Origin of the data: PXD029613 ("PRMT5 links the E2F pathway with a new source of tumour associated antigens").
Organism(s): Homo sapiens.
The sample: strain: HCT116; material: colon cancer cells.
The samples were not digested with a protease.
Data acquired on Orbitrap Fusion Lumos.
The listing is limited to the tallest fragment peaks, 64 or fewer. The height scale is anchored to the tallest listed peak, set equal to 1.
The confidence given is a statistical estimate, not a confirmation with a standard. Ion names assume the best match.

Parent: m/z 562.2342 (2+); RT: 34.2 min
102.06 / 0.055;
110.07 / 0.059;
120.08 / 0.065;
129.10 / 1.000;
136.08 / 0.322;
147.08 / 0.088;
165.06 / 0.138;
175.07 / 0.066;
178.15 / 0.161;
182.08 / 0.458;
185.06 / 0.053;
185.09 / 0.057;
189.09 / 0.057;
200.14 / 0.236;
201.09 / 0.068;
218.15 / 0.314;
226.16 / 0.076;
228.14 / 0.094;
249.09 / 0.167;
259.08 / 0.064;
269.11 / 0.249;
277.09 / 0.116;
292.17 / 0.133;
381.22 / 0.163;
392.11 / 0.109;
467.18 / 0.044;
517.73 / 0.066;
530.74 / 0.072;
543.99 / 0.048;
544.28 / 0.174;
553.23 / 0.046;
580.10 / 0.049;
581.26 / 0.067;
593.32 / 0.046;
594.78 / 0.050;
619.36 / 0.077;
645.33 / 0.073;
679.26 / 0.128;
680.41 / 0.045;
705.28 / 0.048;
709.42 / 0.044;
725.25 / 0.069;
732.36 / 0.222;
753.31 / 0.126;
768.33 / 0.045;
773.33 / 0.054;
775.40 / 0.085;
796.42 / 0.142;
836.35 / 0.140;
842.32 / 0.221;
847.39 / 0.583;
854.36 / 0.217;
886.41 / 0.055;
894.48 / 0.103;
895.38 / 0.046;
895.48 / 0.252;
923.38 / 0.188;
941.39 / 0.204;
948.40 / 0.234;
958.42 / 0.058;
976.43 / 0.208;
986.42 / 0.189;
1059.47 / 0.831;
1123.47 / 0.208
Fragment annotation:
218.15	y2
381.22	y3
544.28	y4
645.33	y5
732.36	y6
847.39	y7
976.43	y8
277.09	b2
392.11	b3
200.14	y2-18
958.42	y8-18
259.08	b2-18
679.26	b6-64
725.25	b6-18
842.32	b7-64
249.09	a2
553.23	precursor-18^2
1123.47	precursor
467.18	int DSTY
102.06	Imm-E
136.08	Imm-Y
ID: M[Oxidation]EDSTYYKA
Certainty: 99%
Modifications: oxidation on M1; Chemical formula: C48H70N10O19S; Monoisotopic mass: 1122.4539 Da; Error: -0.1 ppm; Intensity explained: 36%; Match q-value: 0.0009
Another precursor seems to contribute: SSDKYGDTSY, charge 2, m/z 561.73; its peaks: b2 175.07, y1 182.08, y2 269.11, b5 581.26, y6 705.28, b7 753.31, b8 854.36, b9 941.39, y8 948.40